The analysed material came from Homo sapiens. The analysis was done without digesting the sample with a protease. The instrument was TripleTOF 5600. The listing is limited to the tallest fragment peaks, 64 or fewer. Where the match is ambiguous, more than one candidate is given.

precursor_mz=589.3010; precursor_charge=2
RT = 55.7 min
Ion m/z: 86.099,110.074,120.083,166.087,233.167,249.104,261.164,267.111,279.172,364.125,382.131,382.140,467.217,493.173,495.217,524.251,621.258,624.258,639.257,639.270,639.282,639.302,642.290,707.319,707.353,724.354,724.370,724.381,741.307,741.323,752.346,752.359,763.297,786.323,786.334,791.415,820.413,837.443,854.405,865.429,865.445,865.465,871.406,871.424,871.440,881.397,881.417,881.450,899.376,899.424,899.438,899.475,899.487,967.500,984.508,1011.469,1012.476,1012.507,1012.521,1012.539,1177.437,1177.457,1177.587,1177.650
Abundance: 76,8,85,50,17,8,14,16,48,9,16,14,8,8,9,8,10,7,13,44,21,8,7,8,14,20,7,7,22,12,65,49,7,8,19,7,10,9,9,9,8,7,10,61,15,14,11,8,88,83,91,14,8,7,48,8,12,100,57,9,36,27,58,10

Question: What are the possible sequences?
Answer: {"KEHEDIFLF": "high, 99%"}

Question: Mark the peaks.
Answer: 1012.51 b8; 120.08 Imm-F; 899.42 b7; 86.10 Imm-L/I; 1177.59 prec; 166.09 y1; 752.36 b6; 984.51 a8; 279.17 y2; 639.27 b5; 871.44 a7; 261.16 y2-H2O; 382.14 HED internal; 881.42 b7-H2O; 621.26 b5-H2O; 364.13 HED-H2O internal; 495.22 HEDI internal; 110.07 Imm-H; 524.25 b4; 724.37 a6